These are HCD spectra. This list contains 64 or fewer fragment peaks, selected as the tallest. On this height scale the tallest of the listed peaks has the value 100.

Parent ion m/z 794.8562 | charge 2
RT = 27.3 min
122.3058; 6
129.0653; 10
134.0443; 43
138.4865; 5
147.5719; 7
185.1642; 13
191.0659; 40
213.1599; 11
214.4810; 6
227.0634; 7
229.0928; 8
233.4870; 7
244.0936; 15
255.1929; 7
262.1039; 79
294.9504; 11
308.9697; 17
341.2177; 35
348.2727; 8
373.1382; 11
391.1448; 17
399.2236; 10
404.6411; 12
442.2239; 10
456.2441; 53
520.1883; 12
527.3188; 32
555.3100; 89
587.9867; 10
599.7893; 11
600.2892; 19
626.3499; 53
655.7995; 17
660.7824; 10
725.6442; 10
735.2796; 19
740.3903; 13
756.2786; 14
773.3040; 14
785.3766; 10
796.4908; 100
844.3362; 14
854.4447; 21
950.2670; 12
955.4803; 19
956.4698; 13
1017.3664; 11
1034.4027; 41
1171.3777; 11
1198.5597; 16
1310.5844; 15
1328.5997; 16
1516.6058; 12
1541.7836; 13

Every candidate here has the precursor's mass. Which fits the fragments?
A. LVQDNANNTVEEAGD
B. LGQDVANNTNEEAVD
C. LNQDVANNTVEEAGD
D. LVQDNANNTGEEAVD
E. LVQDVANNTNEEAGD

LVQDVANNTNEEAGD, choice E. Looking at matched b and y ions, we get 9 for A, 1 for B, 6 for C, 4 for D and 16 for E.

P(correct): 99%
Assignments: 129.07 is int AG | 134.04 is y1 | 185.16 is a2 | 191.07 is y2 | 213.16 is b2 | 229.09 is int NN | 244.09 is y3-H2O | 262.10 is y3 | 341.22 is b3 | 373.14 is y4-H2O | 391.14 is y4 | 456.24 is b4 | 520.19 is y5 | 527.32 is a5 | 555.31 is b5 | 626.35 is b6 | 735.28 is y7 | 740.39 is b7 | 854.44 is b8 | 955.48 is b9 | 1017.37 is y10-NH3 | 1034.40 is y10 | 1198.56 is b11 | 1310.58 is b12-NH3